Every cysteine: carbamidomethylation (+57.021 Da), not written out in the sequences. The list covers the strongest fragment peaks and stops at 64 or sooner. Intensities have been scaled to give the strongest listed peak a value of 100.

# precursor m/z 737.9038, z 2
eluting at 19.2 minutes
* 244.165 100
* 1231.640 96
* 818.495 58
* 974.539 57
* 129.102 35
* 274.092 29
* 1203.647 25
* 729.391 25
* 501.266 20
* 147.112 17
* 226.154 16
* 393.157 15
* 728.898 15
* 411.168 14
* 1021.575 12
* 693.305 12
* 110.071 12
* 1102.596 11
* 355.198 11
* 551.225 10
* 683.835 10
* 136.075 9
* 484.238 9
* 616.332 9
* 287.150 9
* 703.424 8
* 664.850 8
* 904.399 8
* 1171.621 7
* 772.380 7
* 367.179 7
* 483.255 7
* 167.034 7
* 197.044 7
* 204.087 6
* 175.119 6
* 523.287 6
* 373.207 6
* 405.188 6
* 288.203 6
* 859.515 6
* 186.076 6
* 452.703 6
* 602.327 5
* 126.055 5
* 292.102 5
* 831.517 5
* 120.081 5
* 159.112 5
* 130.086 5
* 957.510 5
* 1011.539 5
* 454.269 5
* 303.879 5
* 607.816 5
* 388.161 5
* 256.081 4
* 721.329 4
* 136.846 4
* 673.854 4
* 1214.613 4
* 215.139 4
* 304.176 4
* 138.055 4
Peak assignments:
ion	m/z
y(1)	147.112
y(2)	244.165
y(3)	373.207
y(4)	501.266
y(7)	772.380
y(11)	1171.621
b(2)	304.176
b(6)	703.424
b(8)	859.515
b(9)	974.539
b(10)	1102.596
b(11)	1231.640
b(12) 2+	664.850
y(1)-H2O	129.102
y(1)-NH3	130.086
y(2)-H2O	226.154
y(3)-H2O	355.198
y(4)-H2O	483.255
y(4)-NH3	484.238
b(2)-NH3	287.150
b(11)-NH3	1214.613
b(11)-NH3 2+	607.816
a(8)	831.517
a(11)	1203.647
prec-H2O 2+	728.898
prec-NH3 2+	729.391
internal LT	215.139
immonium F	120.081
Top hit: FRLTGKGVDQEPK (prob. 0.99)
PTMs: none
Chemical formula: C65H107N19O20
Calculated monoisotopic mass: 1473.7940 Da
Matched intensity: 62%
Bond coverage: 7 of 12
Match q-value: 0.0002
Neutral mass: 1473.793 Da

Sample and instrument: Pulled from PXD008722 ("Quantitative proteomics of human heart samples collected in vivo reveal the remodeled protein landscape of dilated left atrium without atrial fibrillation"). This one is from Homo sapiens. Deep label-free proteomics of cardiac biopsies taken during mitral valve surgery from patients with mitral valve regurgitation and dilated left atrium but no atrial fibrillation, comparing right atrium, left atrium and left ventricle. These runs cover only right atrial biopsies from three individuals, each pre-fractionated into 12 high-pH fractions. Sample conditions: material: right atrium biopsy; clinical group: mitral valve regurgitation; fraction: 2. Protease used: trypsin. Measured on Q Exactive (HCD).